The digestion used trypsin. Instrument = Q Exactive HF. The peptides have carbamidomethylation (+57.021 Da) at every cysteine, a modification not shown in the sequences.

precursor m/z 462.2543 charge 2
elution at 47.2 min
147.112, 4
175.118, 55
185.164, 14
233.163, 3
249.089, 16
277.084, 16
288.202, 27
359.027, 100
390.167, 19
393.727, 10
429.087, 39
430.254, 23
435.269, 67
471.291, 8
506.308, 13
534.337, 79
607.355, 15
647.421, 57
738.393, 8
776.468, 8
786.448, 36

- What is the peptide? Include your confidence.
  M(ox)ELVFIR
Chance of being right: 99%

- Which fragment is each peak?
  175.118	y1
249.089	a2
277.084	b2
288.202	y2
390.167	b3
430.254	prec-CH4SO 2+
435.269	y3
534.337	y4
647.421	y5
776.468	y6

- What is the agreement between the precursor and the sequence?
  Calculation gives m/z 462.2546, hence an error of -0.6 ppm.

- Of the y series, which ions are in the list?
  y1, y2, y3, y4, y5 and y6.